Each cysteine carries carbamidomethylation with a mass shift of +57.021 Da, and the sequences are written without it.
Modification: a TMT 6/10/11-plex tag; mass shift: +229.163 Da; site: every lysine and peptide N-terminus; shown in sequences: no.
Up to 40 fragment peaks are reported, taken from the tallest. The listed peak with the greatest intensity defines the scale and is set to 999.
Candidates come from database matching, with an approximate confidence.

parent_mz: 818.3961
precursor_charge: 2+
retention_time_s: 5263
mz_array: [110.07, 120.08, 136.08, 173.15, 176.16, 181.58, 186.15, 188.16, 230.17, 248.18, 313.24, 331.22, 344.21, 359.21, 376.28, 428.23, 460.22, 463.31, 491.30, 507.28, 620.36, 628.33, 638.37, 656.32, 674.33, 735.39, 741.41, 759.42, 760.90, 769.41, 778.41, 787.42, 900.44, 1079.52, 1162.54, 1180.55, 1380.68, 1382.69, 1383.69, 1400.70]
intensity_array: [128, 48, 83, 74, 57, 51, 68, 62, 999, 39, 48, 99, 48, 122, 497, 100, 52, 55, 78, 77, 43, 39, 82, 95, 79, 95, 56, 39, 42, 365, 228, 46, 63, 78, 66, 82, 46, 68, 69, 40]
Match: ES(ph)NNIMFDK, probability 99%
PTMs: phosphorylation on S2; Explained intensity: 59%; Backbone bonds with an ion: 5 of 8; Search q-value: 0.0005; Protein's organism: Plasmodium falciparum; Precursor neutral mass: 1634.778 Da; Order not fixed by the main ion series: S2-I5
Peak assignments: 376.28 [y1 +K] | 491.30 [y2 +D] | 638.37 [y3 +F] | 769.41 [y4 +M] | 359.21 [b1 +E] | 620.36 [y3-H2O] | 428.23 [b2-H3PO4] | 656.32 [b4-H3PO4] | 900.44 [b6-H3PO4] | 1162.54 [b8-H3PO4] | 331.22 [a1] | 120.08 [imm(F)] | 230.17 [cleaved tag]

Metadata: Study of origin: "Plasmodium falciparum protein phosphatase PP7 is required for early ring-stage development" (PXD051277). Derived from Plasmodium falciparum 3D7. Conditions of this sample: strain: 3D7 DiCre PP7-HA:loxP; material: schizonts (saponin-lysed parasite pellet); medium: RPMI 1640 with Albumax II in human erythrocytes; extract: SMOAC phosphopeptide enrichment, basic reversed-phase fractionation; tmt channels: vehicle (DMSO) vs rapamycin-induced PP7 disruption, 5 each; fraction: fraction 4. The digestion used trypsin. These are HCD spectra acquired on Orbitrap Eclipse.